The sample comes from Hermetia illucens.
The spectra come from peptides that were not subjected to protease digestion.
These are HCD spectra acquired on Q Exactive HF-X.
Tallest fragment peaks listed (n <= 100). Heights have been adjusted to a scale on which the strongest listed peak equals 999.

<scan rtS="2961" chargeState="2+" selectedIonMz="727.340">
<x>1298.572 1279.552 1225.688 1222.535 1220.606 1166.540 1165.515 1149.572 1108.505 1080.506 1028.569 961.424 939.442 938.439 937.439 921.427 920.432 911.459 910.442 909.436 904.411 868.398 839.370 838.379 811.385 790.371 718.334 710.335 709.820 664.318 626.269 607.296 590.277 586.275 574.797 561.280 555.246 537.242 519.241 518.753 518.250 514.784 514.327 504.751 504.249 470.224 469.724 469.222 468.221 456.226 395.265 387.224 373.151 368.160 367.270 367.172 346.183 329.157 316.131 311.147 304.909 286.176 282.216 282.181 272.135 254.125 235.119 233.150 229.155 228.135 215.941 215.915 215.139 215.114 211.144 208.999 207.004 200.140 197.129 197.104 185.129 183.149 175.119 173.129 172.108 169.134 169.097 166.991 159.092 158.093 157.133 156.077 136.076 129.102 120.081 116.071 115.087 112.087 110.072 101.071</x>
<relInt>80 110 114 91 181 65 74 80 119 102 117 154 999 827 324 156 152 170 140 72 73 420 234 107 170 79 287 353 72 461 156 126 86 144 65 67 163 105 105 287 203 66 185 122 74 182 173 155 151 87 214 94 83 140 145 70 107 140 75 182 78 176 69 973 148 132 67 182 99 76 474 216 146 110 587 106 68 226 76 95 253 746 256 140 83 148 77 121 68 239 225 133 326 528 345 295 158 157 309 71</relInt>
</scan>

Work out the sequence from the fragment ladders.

In neutral form, the 2+ precursor at m/z 727.340 has a mass of 1452.665 Da.

From the C-terminus, the y series, with water plus one proton (19.018) as its origin:
y1 175.119: +156.101 = R
y 346.183: +171.064 = a gap that may be G + N (this step gives no order)
y 607.296: +261.113 = a gap that may be F + N (this step gives no order)
y 664.318: +57.022 = G
y 811.385: +147.067 = F
y 868.398: +57.013 = G
Mass difference, last y ion to MH+: 585.27 = unidentified residues

In the b series, reading runs from the N-terminus and begins at a proton (1.007):
b 316.131: +315.124 = a gap that may be E + W (this step gives no order)
b 373.151: +57.020 = G
b 586.275: +213.124 = a gap that may be G + R, or N + V (this step gives no order)
b 790.371: +204.096 = a gap that may be F + G (this step gives no order)
b 904.411: +114.040 = perhaps N, or G + G
b 961.424: +57.013 = G
b 1108.505: +147.081 = F
b 1165.515: +57.010 = G
b 1222.535: +57.020 = G
b 1279.552: +57.017 = G
MH+ minus water minus the last b ion: 156.11 = R

The complement of y 607.296 lies 57.03 from b 904.411: G

That gives {315.124}G{213.124}GFGGGFGGGR; these steps do not settle the rest.

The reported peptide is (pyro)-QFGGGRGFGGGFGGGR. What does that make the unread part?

315.124: (pyro)-QFG, 315.122 by calculation
213.124: GR, 213.123 by calculation
Peptide mass: 1452.665 Da (calculated).

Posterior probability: 0.99
Interpreted peaks:
ion	m/z
y1	175.12
y4	346.18
y7	607.30
y8	664.32
y9	811.39
y10	868.40
b3	316.13
b4	373.15
b6	586.28
b8	790.37
b10	904.41
b11	961.42
b12	1108.51
b13	1165.52
b14	1222.54
b15	1279.55
y1-NH3	158.09
y2-NH3	215.11
y3-NH3	272.14
y4-NH3	329.16
y7-NH3	590.28
y11-NH3²⁺	504.25
b7-NH3	626.27
a12	1080.51
precursor-H2O²⁺	718.33
Imm-Q	101.07
Imm-R-NH3	112.09
Imm-F	120.08